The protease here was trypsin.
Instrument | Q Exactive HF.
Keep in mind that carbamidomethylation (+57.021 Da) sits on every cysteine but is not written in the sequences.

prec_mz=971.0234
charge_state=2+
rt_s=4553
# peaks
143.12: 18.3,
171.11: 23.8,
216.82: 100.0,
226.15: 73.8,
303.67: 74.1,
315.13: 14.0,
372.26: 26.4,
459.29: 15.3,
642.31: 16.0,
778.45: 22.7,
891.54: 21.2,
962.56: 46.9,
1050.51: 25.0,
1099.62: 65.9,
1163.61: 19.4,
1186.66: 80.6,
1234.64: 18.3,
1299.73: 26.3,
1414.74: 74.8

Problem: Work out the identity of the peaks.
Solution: {"y3 +PKK": 372.26, "y4 +S": 459.29, "y7 +AFT": 778.45, "y8 +L": 891.54, "y9 +A": 962.56, "y10 +H": 1099.62, "y11 +S": 1186.66, "y12 +L": 1299.73, "y13 +D": 1414.74, "b2 +AV": 171.11, "b7": 642.31, "b11": 1050.51, "b12 +L": 1163.61, "b13 +A": 1234.64, "a2": 143.12, "PK internal": 226.15}

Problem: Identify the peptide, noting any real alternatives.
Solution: {"AVGDALDLSHALAFTSPKK": "99%"}

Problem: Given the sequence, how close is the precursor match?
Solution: The m/z calculates to 971.0256, so the error is -2.3 ppm.

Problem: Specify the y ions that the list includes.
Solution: y3, y4, y7, y8, y9, y10, y11, y12 and y13.

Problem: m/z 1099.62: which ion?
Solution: The peak at m/z 1099.62 comes from y10, that is, the last 10 residues (HALAFTSPKK), charge 1+.

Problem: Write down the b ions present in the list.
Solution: b2, b7, b11, b12 and b13.